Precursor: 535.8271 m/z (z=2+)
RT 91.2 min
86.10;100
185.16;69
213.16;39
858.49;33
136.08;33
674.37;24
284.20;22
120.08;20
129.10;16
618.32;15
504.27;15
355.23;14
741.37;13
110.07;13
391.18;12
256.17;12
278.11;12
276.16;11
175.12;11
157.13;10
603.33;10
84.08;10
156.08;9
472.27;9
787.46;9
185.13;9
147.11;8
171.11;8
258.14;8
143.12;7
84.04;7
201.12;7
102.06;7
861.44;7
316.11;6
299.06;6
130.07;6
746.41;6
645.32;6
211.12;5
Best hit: LVAIAVIDEK, probability 0.99
Formula: C49H87N11O15 | Calculated mass: 1069.6383 Da | Mass error: +1.2 ppm | Organism: Mus musculus | Measured neutral mass: 1069.640 Da
Ion assignments:
mz,ion
84.04,E-H2O immonium
84.08,K-NH3 immonium
86.10,L/I immonium
102.06,E immonium
129.10,y1-H2O+
143.12,VA-CO internal
147.11,y1+
157.13,AI-CO internal
171.11,VA internal
185.13,AI internal
185.16,a2+
213.16,b2+
256.17,AIA internal
258.14,y2-H2O+
276.16,y2+
284.20,b3+
355.23,VAIA internal
391.18,y3+
504.27,y4+
603.33,y5+
674.37,y6+
787.46,y7+
858.49,y8+
Likely interfering peptide: ARPFPDGLAEDIDKGEVSAR (4+, m/z 536.52): y1+ 175.12, b4+ 472.27, y6+ 618.32, b7+ 741.37, y7+ 746.41, y8+ 861.44

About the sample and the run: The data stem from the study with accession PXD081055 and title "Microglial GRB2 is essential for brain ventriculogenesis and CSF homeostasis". The sample derives from Mus musculus. Sample details: material: whole brain; genotype: wild type (Grb2 fl/fl control). The digesting enzyme was trypsin. Which instrument and fragmentation? Q Exactive Plus and HCD.